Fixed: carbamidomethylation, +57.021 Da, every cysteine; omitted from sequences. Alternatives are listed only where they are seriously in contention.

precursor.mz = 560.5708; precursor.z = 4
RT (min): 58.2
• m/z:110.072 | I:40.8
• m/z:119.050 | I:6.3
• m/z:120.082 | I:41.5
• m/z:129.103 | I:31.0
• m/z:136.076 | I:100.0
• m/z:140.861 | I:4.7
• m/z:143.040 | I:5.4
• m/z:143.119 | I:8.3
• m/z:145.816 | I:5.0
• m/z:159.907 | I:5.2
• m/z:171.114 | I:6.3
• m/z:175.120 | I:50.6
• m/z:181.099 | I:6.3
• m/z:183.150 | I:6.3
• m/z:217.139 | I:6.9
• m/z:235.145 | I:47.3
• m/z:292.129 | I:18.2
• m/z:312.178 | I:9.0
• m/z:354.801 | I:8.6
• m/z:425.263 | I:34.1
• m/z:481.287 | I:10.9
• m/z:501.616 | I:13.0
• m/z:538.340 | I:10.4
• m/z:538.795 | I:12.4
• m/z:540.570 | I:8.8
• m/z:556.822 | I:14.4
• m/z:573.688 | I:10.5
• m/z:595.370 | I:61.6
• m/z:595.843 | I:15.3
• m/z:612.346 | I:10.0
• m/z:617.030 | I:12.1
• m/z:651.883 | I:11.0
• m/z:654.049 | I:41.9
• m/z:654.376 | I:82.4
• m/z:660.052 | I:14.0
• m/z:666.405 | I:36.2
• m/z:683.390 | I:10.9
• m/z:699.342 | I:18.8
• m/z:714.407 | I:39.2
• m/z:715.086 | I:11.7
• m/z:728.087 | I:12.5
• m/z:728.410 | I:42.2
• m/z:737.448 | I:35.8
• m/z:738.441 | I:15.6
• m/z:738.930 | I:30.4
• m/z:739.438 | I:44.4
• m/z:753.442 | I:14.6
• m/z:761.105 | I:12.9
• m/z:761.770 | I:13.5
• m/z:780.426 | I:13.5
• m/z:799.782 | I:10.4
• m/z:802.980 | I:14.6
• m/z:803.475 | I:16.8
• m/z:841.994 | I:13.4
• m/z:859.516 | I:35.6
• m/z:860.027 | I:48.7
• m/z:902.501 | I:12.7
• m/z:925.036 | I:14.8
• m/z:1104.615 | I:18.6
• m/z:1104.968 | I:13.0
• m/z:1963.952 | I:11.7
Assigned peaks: 175.120 -> y1+ | 312.178 -> y2+ | 425.263 -> y3+ | 538.340 -> y4+ | 595.370 -> y5+ | 666.405 -> y6+ | 737.448 -> y7+ | 738.930 -> y13++ | 802.980 -> y14++ | 859.516 -> y15++ | 925.036 -> y16++ | 617.030 -> y16+++ | 683.390 -> b11++ | 501.616 -> b12+++ | 235.145 -> a2+ | 143.119 -> GL-CO internal | 171.114 -> GL internal | 292.129 -> YQ internal | 110.072 -> imm. H | 136.076 -> imm. Y | 739.438 -> y13++ isotope | 803.475 -> y14++ isotope
Best hit: VYQMLKGLRYIHAAGIIHR
Chance of being right: 99%
Calculated monoisotopic mass: 2238.2572 Da; Error: -1.4 ppm; Explained intensity: 49%; Bond coverage: 12 of 18; Residues whose order the peaks leave open: V1-Q3, G7-I11

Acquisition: The sample was taken from Homo sapiens. Which fragmentation method? HCD.